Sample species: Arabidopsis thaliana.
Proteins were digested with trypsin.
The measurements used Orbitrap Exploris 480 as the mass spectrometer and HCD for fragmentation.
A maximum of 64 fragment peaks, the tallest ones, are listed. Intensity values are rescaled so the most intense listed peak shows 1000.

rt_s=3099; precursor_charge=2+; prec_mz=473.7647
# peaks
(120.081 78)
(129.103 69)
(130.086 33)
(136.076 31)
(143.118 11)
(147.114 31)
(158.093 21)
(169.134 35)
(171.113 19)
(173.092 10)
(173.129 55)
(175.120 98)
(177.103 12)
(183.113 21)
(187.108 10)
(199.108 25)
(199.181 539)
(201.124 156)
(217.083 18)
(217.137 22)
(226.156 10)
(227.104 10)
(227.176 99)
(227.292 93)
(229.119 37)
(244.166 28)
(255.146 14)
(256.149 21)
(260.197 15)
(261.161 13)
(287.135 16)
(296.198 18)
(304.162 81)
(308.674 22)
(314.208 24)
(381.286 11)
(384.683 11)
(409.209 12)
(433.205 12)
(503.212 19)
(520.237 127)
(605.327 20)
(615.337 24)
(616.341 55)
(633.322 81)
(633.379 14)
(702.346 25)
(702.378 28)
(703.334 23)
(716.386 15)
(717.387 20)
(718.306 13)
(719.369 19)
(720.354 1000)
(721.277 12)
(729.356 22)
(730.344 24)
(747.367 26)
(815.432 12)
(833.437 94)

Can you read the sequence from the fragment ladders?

The precursor at m/z 473.7647, charge 2+, has a neutral mass of 945.515 Da.

y series (read from the C-terminus; start 19.018, water plus a proton):
y1 175.120: +156.102 = R
y2 304.162: +129.042 = E
y3 433.205: +129.043 = E
y4 520.237: +87.032 = S
y5 633.322: +113.085 = L/I
y6 720.354: +87.032 = S
y7 833.437: +113.083 = L/I
Whole peptide (MH+) minus the last y ion: 113.09 = L/I

b series, N-terminal end first, starting from the mass of a proton (1.007):
b2 227.176: +226.169 = maybe L/I + L/I
b3 314.208: +87.032 = S

Peptide matched to the spectrum: LISLSEER, computed mass 945.513 Da. Caveat: nothing in these steps tells L from I.

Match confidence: secure
Fragment ions:
158.093,y1-NH3
173.129,internal IS-CO
175.120,y1
183.113,internal IS-H2O
199.181,a2
201.124,internal IS
217.083,internal SE
227.176,b2
287.135,y2-NH3
296.198,b3-H2O
304.162,y2
314.208,b3
433.205,y3
503.212,y4-NH3
520.237,y4
633.322,y5
702.346,y6-H2O
703.334,y6-NH3
720.354,y6
815.432,y7-H2O
833.437,y7